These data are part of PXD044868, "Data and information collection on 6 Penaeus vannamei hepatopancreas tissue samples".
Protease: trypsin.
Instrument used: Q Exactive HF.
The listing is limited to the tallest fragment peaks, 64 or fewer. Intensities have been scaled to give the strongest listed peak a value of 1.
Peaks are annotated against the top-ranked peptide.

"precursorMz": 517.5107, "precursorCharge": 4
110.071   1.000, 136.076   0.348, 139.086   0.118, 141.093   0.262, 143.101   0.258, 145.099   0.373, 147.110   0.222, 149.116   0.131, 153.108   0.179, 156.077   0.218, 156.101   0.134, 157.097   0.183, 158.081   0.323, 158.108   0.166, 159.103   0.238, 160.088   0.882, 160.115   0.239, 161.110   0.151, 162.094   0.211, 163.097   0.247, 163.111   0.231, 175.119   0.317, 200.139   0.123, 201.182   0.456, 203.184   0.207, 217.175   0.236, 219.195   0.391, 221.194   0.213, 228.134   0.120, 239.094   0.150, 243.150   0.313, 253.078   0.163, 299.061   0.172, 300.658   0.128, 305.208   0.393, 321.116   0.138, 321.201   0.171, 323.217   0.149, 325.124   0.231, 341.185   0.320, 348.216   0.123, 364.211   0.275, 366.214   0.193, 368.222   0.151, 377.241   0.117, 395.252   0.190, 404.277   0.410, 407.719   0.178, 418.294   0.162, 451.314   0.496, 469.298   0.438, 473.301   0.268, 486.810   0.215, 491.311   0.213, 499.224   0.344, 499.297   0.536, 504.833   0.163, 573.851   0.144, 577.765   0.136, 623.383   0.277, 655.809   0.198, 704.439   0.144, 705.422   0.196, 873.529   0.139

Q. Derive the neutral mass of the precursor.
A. (m/z − 1.00728) × 4 = 2066.014 Da.

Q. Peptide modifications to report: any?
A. Yes. Modification(s): an iTRAQ 8-plex tag on the N-terminus and deamidation on N11.

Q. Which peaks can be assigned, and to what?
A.
175.119	y1 +R
243.150	y4^2 +GRP
577.765	y9^2
655.809	y11^2 +GV
404.277	b1 +[iTRAQ8plex]-V
491.311	b2 +S
407.719	b5^2 +HEG
473.301	b2-H2O
110.071	imm(H)
136.076	imm(Y)

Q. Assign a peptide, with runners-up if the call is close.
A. [iTRAQ8plex]-VSHEGVYEFDN[Deamidated]GRPR (prob. 95%)

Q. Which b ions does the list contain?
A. b1, b2 and b5.

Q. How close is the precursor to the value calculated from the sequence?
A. Calc. m/z 517.5104, error +0.6 ppm.